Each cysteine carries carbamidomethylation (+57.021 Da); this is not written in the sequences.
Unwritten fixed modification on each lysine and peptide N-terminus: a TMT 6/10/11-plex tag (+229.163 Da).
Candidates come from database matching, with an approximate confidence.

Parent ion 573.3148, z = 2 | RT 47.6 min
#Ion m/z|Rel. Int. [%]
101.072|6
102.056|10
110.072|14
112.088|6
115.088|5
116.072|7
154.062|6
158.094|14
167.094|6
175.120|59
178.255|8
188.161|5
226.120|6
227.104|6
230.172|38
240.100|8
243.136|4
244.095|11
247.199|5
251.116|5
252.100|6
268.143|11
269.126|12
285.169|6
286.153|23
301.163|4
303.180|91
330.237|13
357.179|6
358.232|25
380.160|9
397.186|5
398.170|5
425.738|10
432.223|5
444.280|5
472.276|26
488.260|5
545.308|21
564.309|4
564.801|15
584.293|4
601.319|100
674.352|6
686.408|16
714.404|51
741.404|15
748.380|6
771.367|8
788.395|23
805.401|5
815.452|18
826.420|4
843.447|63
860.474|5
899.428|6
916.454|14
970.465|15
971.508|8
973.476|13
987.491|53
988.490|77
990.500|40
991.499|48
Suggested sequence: QNELEQR (confidence 0.99)
Explained intensity: 61% | Bonds covered: 6 of 6 | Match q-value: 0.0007 | Species: Desulfitobacterium hafniense | Observed mass: 1144.615 Da
Fragment annotation: 175.120: y1; 303.180: y2; 432.223: y3; 545.308: y4; 674.352: y5; 788.395: y6; 358.232: b1; 472.276: b2; 601.319: b3; 714.404: b4; 843.447: b5; 971.508: b6; 158.094: y1-NH3; 285.169: y2-H2O; 286.153: y2-NH3; 771.367: y6-NH3; 584.293: b3-NH3; 826.420: b5-NH3; 330.237: a1; 444.280: a2; 686.408: a4; 815.452: a5; 564.309: prec-H2O++; 564.801: prec-NH3++; 243.136: int(EL); 244.095: int(NE); 357.179: int(NEL); 101.072: imm Q; 102.056: imm E; 112.088: imm R-NH3; 230.172: intact tag

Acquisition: The sample is from Desulfitobacterium hafniense DCB-2. Experimental condition: strain: DCB-2; material: cells; extract: OFF-Gel peptide fraction; fraction: 02. The digestion used trypsin. Spectra were acquired by HCD fragmentation; the instrument was Orbitrap Fusion Lumos.